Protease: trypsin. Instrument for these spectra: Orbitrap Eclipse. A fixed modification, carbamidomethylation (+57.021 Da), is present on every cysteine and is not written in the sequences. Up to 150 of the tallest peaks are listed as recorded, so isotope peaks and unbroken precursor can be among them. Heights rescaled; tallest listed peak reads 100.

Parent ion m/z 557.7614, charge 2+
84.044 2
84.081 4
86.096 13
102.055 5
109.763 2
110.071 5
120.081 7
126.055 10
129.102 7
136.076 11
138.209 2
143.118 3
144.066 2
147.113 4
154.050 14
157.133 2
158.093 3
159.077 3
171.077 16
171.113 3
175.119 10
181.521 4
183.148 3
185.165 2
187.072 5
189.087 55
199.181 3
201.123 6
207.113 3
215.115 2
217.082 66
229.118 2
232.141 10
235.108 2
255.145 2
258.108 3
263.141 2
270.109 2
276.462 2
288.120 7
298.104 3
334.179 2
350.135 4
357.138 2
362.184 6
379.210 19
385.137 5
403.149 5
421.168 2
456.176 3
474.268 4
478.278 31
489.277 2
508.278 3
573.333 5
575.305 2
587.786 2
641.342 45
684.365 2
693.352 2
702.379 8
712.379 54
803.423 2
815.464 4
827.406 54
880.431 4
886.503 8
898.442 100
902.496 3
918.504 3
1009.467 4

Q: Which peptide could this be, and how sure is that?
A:
1) SEADAYVFGR - 99%

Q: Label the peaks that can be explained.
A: 898.442 = y8; 217.082 = b2; 189.087 = a2; 827.406 = y7; 712.379 = y6; 641.342 = y5; 478.278 = y4; 379.210 = y3; 136.076 = immonium Y; 175.119 = y1; 232.141 = y2; 288.120 = b3; 120.081 = immonium F; 362.184 = y3-NH3; 385.137 = b4-H2O; 187.072 = internal-AD; 403.149 = b4; 102.055 = immonium E; 350.135 = internal-DAY; 1009.467 = y9-H2O; 880.431 = y8-H2O; 158.093 = y1-NH3; 159.077 = internal-AD-CO; 258.108 = internal-ADA; 456.176 = b5-H2O; 207.113 = internal-AY-CO; 215.115 = y2-NH3; 270.109 = b3-H2O; 334.179 = internal-AYV; 84.044 = immonium E-H2O; 235.108 = internal-AY; 263.141 = internal-YV

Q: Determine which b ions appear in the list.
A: b2, b3 and b4.

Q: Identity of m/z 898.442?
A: It is y8 at m/z 898.442: the last 8 residues (ADAYVFGR), charge 1+.

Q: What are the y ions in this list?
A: y1, y2, y3, y4, y5, y6, y7 and y8.